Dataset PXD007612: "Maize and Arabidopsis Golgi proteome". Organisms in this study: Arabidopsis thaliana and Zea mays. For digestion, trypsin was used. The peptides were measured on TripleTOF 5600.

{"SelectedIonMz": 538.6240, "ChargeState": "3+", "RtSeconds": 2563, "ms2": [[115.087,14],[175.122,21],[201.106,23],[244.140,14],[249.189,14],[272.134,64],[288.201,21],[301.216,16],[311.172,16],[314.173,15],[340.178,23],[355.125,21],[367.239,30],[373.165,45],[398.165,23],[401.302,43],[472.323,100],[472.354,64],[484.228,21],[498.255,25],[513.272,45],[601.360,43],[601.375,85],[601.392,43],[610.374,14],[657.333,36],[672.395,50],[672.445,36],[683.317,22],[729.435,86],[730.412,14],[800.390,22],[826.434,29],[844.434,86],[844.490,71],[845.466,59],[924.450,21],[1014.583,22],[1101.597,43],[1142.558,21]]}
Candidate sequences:
- AAEIQSGIDGAEALIR, probability 99%
Mods: none
Theoretical neutral mass: 1612.8420 Da
Precursor mass error: +5.0 ppm
Intensity explained: 53%
Bonds covered: 12 of 15
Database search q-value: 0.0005
From protein: Vesicle transport v-SNARE 13 (VTI13_1, A0A8J8YNX9)
Location: 38-53
Taxon: Zea mays
Observed mass: 1612.850 Da
Order taken from the database: A1-E3, I4-Q5
Explained peaks: {"472.32": "y_4", "729.44": "y_7", "844.43": "y_8", "272.13": "b_3", "672.40": "y_6", "513.27": "b_5", "401.30": "y_3", "601.36": "y_5", "1101.60": "y_11", "657.33": "b_7", "826.43": "y_8-H2O", "1014.58": "y_10", "175.12": "y_1", "288.20": "y_2", "924.45": "b_10-H2O", "1142.56": "b_12", "314.17": "int. AEI", "115.09": "a_2", "244.14": "a_3"}